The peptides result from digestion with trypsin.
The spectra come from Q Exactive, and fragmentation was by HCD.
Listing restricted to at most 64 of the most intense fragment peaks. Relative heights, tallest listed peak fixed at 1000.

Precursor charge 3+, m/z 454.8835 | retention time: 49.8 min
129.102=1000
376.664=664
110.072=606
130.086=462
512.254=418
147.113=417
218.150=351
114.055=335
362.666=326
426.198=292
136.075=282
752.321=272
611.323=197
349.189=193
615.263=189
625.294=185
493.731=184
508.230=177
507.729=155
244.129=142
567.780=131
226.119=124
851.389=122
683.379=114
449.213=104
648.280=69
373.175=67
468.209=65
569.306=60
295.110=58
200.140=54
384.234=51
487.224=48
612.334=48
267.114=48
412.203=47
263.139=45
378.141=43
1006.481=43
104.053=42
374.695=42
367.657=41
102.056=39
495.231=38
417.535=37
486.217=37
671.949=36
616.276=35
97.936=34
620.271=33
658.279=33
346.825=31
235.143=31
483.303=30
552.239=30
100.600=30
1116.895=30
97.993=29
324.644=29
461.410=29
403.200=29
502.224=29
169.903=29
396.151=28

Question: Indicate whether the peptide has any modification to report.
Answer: Yes, it is modified: acetylation on the N-terminus.

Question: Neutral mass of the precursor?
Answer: Neutral mass = 3 × (m/z − 1.00728) = 1361.629 Da.

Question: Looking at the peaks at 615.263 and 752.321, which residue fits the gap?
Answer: The gap amounts to 137.058; the matching residue is histidine (H) at residue mass 137.059.

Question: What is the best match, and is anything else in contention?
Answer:
  [Acetyl]-ADKEEHVYMAK: high, 99%

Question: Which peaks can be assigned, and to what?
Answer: 102.06 (imm(E)), 104.05 (imm(M)), 110.07 (imm(H)), 114.06 (b1), 129.10 (y1-H2O), 130.09 (y1-NH3), 136.08 (imm(Y)), 147.11 (y1), 200.14 (y2-H2O), 218.15 (y2), 235.14 (int. VY-CO), 244.13 (int. DK), 263.14 (int. VY), 267.11 (int. YM-CO), 295.11 (int. YM), 349.19 (y3), 367.66 (b6-H2O++), 373.18 (int. DKE), 374.70 (y6++), 376.66 (b6++), 378.14 (int. EEH-H2O), 396.15 (int. EEH), 426.20 (b7++), 449.21 (precursor-NH3+++), 468.21 (b4-H2O), 486.22 (b4), 495.23 (y4-NH3), 507.73 (b8++), 508.23 (b8++ isotope), 512.25 (y4), 567.78 (y9++), 611.32 (y5), 615.26 (b5), 625.29 (y10++), 752.32 (b6), 851.39 (b7)

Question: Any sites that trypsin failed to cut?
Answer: The number of missed sites is 1: after K3.